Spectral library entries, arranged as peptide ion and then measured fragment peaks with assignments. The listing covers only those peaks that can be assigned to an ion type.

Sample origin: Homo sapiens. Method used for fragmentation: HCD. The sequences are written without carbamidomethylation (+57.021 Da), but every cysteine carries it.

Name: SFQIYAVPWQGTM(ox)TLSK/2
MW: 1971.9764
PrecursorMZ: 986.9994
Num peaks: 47
120.081 18 immonium F
129.102 9 y1-H2O
130.085 4 y1-NH3
136.075 19 immonium Y
147.112 7 y1
159.092 10 immonium W
197.128 8 internal VP
207.112 23 a2
214.154 8 internal QI-CO
234.143 6 y2
235.107 30 b2
242.149 10 internal QI
276.134 14 internal FQ
277.156 6 internal IY
345.154 11 b3-H2O
348.192 11 internal IYA
363.165 62 b3
405.210 5 internal QIY
412.195 7 internal PWQ
431.226 4 internal YAVP
448.257 5 a4
458.240 12 b4-H2O
459.223 12 b4-NH3
476.249 22 b4
582.785 4 y10²⁺
595.308 5 y5
621.299 7 b5-H2O
639.315 7 b5
682.350 4 a6
689.384 9 y7-CH4SO
692.338 12 b6-H2O
710.353 16 b6
753.382 13 y7
791.403 5 b7-H2O
809.406 5 b7
864.400 4 y8-NH3
881.432 7 y8
1067.500 4 y9
1100.572 65 y10-CH4SO
1146.547 8 y10-H2O
1164.569 100 y10
1199.643 9 y11-CH4SO
1263.646 12 y11
1270.680 7 y12-CH4SO
1334.675 9 y12
1433.732 6 y13-CH4SO
1497.744 9 y13
Estimated confidence: 99%

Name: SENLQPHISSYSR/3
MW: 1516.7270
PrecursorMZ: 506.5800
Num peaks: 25
110.072 5 immonium H
136.076 4 immonium Y
175.119 5 y1
189.087 54 a2
200.140 8 internal NL-CO
217.082 46 b2
228.134 17 internal NL
235.119 6 internal PH
313.114 4 b3-H2O
331.127 13 b3
356.193 8 internal NLQ
425.216 18 y3
473.740 55 y8²⁺
500.584 7 precursor-H2O³⁺
500.910 8 precursor-NH3³⁺
528.766 7 y9-H2O²⁺
529.263 26 y9-NH3²⁺
537.779 5 y9²⁺
594.314 22 y10²⁺
642.822 8 y11-NH3²⁺
651.334 100 y11²⁺
707.352 7 y12-NH3²⁺
712.357 14 y6
849.430 5 y7
946.474 53 y8
Estimated confidence: 90%

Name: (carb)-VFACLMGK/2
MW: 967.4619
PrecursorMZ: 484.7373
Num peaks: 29
120.080 92 immonium F
129.102 15 y1-H2O
130.086 6 y1-NH3
133.043 21 immonium C(cam)
143.081 53 b1
147.113 16 y1
186.124 7 y2-H2O
187.107 3 y2-NH3
191.118 12 internal FA-CO
204.134 66 y2
219.112 12 internal FA
232.074 30 internal AC
246.126 22 internal CL-CO
274.121 27 internal CL
290.149 22 b2
317.163 4 y3-H2O
335.174 71 y3
345.159 43 internal ACL
361.186 8 b3
379.143 57 internal FAC
405.161 12 internal CLM
448.257 34 y4
462.184 3 internal CLMG
476.198 8 internal ACLM
492.227 21 internal FACL
591.263 2 y5-NH3
608.288 52 y5
679.325 100 y6
826.393 60 y7
Estimated confidence: 99%

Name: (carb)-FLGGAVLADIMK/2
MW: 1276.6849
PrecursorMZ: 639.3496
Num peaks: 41
120.080 37 immonium F
129.102 6 y1-H2O
130.086 4 y1-NH3
143.118 2 internal LG-CO
147.113 7 y1
163.086 100 a1
171.113 7 internal LG
185.129 2 internal LA
185.164 2 internal VL-CO
186.086 5 internal GGA
191.081 82 b1
201.123 5 internal DI-CO
213.160 4 internal VL
228.134 16 internal LGG
229.117 2 internal DI
260.142 2 y2-H2O
278.152 18 y2
284.197 3 internal AVL
285.155 15 internal GGAV
299.171 11 internal LGGA
300.155 22 internal LAD
304.165 22 b2
341.218 2 internal GAVL
360.157 2 internal DIM
361.186 15 b3
391.237 17 y3
399.222 13 internal VLAD
413.236 4 internal LADI
418.207 22 b4
431.195 2 internal ADIM
489.244 10 b5
506.263 20 y4
577.300 21 y5
588.314 3 b6
690.384 33 y6
701.398 1 b7
789.452 16 y7
860.487 7 y8
917.510 15 y9
974.531 55 y10
1087.616 12 y11
Estimated confidence: 99%

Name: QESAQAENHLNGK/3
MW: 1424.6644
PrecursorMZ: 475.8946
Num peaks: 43
110.071 23 immonium H
129.102 24 y1-H2O
130.087 8 y1-NH3
131.082 36 internal SA-CO
147.113 11 y1
159.077 28 internal SA
172.108 4 internal AQ-CO
186.124 4 y2-H2O
200.103 23 internal AQ
204.135 37 y2
230.114 8 a2
241.082 32 b2-NH3
318.178 33 y3
327.129 7 b3-H2O
328.114 28 b3-NH3
333.174 7 y6-NH3²⁺
341.685 10 y6²⁺
397.207 8 y7-H2O²⁺
398.166 12 b4-H2O
431.262 23 y4
433.216 5 y8-NH3²⁺
441.723 51 y8²⁺
469.891 62 precursor-H2O³⁺
470.225 76 precursor-NH3³⁺
489.212 9 b9-H2O²⁺
496.749 30 y9-H2O²⁺
497.243 100 y9-NH3²⁺
505.753 10 y9²⁺
526.227 35 b5-H2O
541.279 16 y10²⁺
568.322 19 y5
584.789 31 y11²⁺
597.264 21 b6-H2O
598.251 8 b6-NH3
631.289 8 b12-H2O²⁺
631.779 7 b12-NH3²⁺
682.363 26 y6
726.307 7 b7-H2O
811.411 23 y7
840.354 9 b8-H2O
865.411 11 y8-NH3
882.442 39 y8
993.477 8 y9-NH3
Estimated confidence: 99%